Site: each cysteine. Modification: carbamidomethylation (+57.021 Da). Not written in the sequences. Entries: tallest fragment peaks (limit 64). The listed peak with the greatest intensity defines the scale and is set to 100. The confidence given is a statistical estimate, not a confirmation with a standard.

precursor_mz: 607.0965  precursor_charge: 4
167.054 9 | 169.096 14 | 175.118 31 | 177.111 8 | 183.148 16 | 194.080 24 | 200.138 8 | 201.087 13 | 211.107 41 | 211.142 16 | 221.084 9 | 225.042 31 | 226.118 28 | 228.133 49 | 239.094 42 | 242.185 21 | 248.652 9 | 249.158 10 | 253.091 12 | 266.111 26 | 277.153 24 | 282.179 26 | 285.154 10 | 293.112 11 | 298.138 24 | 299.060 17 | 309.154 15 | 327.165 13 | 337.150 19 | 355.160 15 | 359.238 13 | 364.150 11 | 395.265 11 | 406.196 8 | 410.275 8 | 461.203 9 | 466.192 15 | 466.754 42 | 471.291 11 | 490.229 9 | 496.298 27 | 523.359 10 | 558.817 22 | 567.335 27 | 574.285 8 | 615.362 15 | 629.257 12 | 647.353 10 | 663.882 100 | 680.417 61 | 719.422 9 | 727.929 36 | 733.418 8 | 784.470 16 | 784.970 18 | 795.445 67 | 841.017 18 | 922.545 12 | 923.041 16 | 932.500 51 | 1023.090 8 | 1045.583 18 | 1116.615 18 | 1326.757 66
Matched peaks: y1 +R 175.118; y3 +AI 359.238; y4 +H 496.298; y4++ 248.652; y5 +A 567.335; y6 +L 680.417; y7 +D 795.445; y8 +H 932.500; y8++ 466.754; y9 +L 1045.583; y10 +A 1116.615; y10++ 558.817; y11++ +L 615.362; y12 +P 1326.757; y12++ 663.882; y13++ +K 727.929; y14++ +L 784.470; y15++ +L 841.017; y16++ +Y 922.545; y20+++ 733.418; b2 +VQ 228.133; b3 +G 285.154; y13-NH3++ 719.422; b2-NH3 211.107; a2 200.138; internal-PA 169.096; internal-PL-CO 183.148; internal-AE 201.087; internal-PL 211.142; internal-GPA 226.118; internal-LK 242.185; internal-YL-CO 249.158; internal-HD 253.091; internal-YL 277.153; internal-PLA 282.179; internal-EY 293.112; internal-PAE 298.138; internal-GPAE 355.160; internal-AEY 364.150; internal-PLAL 395.265; internal-EYL 406.196; internal-KPLA 410.275; internal-PAEY 461.203; internal-PAEYL 574.285; y14++ 13C 784.970; y16++ 13C 923.041
Sequence: VQGPAEYLLKPLALHDLAHAIR, 0.99
Modified residues: none
Chemical formula: C112H181N31O29
Theoretical neutral mass: 2424.3641 Da
Mass error: -3.0 ppm
Share of listed intensity explained: 79%
Bonds covered: 17 of 21
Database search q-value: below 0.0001
Protein: histidine kinase (NITMOv2_0173, A0A0K2G6N9)
Observed mass: 2424.357 Da
Order not fixed by the main ion series: V1-Q2, P4-E6, A20-I21

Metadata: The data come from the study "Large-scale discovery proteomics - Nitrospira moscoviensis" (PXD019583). This one is from Nitrospira moscoviensis. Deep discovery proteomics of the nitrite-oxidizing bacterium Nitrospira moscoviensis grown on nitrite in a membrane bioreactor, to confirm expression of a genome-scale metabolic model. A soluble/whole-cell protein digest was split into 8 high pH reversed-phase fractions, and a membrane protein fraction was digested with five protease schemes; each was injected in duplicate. Enzyme: trypsin. Run on Q Exactive.